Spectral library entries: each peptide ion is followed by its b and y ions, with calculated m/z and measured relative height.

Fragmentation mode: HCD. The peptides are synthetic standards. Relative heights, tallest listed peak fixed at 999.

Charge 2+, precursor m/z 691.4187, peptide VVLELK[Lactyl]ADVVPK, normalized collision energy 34
147.113 102 y1
199.144 530 b2
244.166 999 y2
312.228 112 b3
343.234 130 y3
414.745 17 y7++
441.271 100 b4
442.302 64 y4
471.287 90 y8++
535.808 7 y9++
554.355 26 b5
557.329 103 y5
592.350 13 y10++
628.366 204 y6
754.471 25 b6
825.508 12 b7
828.483 218 y7
940.535 73 b8
941.567 238 y8
1039.603 12 b9
1070.609 204 y9
1183.693 190 y10
1282.762 18 y11

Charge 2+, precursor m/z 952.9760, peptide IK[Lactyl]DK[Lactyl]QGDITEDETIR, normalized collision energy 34
175.119 600 y1
288.203 93 y2
314.207 362 b2
389.251 94 y3
429.234 399 b3
518.293 344 y4
629.350 118 b4
633.320 184 y5
762.363 153 y6
863.411 534 y7
976.495 367 y8
1091.521 113 y9
1148.543 999 y10
1276.602 359 y11
1476.718 234 y12
1591.745 746 y13

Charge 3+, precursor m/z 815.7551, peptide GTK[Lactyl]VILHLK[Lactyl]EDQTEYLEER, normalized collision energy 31
159.076 375 b2
175.119 999 y1
217.106 7 y3++
286.176 22 b5++
304.162 363 y2
359.193 411 b3
433.204 406 y3
458.261 277 b4
470.225 103 y7++
534.254 31 y8++
546.288 420 y4
567.848 147 b9++
571.345 20 b5
632.369 64 b10++
656.289 17 y10++
684.429 44 b6
689.882 68 b11++
709.352 643 y5
753.912 29 b12++
812.889 62 y12++
821.488 90 b7
838.394 543 y6
868.957 106 b14++
881.418 340 y13++
934.572 140 b8
937.960 53 y14++
939.442 657 y7
994.502 500 y15++
1044.036 291 y16++
1067.500 428 y8
1134.688 312 b9
1136.073 14 b18++
1144.094 245 y17++
1182.527 300 y9
1263.731 56 b10
1311.570 303 y10
1378.758 96 b11
1506.816 19 b12
1511.686 133 y11
1624.770 44 y12
1761.829 15 y13
1874.913 7 y14
1987.997 38 y15

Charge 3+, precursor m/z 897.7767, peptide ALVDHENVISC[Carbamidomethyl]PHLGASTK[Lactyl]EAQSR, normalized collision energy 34
175.119 63 y1
185.128 162 b2
262.151 18 y2
284.197 25 b3
390.210 20 y3
399.224 13 b4
439.722 24 b8++
461.247 90 y4
496.264 21 b9++
536.283 97 b5
539.780 25 b10++
590.289 71 y5
619.795 26 b11++
665.325 119 b6
678.847 76 y12++
727.373 158 y13++
736.851 32 b13++
779.368 102 b7
790.405 53 y6
821.904 41 b15++
850.905 60 y15++
878.437 233 b8
891.453 89 y7
978.485 220 y8
991.521 125 b9
1049.522 148 y9
1078.553 123 b10
1106.544 999 y10
1219.628 458 y11
1356.687 105 y12
1453.739 217 y13

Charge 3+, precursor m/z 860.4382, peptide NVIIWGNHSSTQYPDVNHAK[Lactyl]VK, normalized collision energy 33
147.113 158 y1
214.119 999 b2
327.203 675 b3
440.287 66 b4
446.297 164 y3
517.334 143 y4
540.296 372 y9++
621.828 100 y10++
654.393 130 y5
768.436 146 y6
867.505 148 y7
977.474 96 y17++
1070.514 250 y18++
1079.584 954 y9
1127.056 200 y19++
1183.598 135 y20++
1242.648 203 y10
1337.660 137 b12

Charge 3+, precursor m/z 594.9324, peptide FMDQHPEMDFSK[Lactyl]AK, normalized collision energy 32
147.113 280 y1
218.150 140 y2
279.116 125 b2
326.687 5 y5++
394.143 78 b3
418.266 100 y3
443.182 47 b7++
505.298 222 y4
522.202 14 b4
562.768 224 y9++
631.298 302 y10++
652.366 160 y5
659.261 39 b5
683.266 9 b11++
695.327 54 y11++
752.840 370 y12++
767.393 86 y6
818.361 371 y13++
885.356 9 b7
898.434 151 y7
1016.396 3 b8
1027.476 43 y8
1124.529 999 y9
1131.423 22 b9
1261.588 15 y10
1278.492 8 b10

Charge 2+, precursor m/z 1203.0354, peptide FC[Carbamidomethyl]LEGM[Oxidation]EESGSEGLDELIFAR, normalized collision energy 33
175.119 999 y1
246.156 477 y2
393.224 797 y3
506.309 670 y4
619.393 258 y5
748.435 601 y6
863.462 170 y7
1033.568 471 y9
1162.610 171 y10
1249.642 191 y11
1306.664 546 y12
1393.696 506 y13
1522.738 180 y14
1651.781 194 y15

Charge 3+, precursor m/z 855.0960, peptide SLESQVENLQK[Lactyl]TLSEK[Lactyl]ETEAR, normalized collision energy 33
175.119 388 y1
201.123 375 b2
246.156 181 y2
330.166 111 b3
375.199 86 y3
476.246 171 y4
605.289 257 y5
644.325 110 b6
805.405 334 y6
934.448 224 y7
1000.495 170 b9
1021.480 999 y8
1134.564 432 y9
1235.611 296 y10
1435.728 113 y11

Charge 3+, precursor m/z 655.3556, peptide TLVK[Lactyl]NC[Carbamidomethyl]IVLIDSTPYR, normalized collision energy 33
175.119 477 y1
215.139 286 b2
312.161 110 y5++
314.207 124 b3
314.687 67 b5++
435.235 266 y3
514.324 87 b4
536.283 140 y4
623.315 653 y5
628.366 145 b5
738.342 999 y6
851.426 604 y7
964.510 768 y8
1063.578 277 y9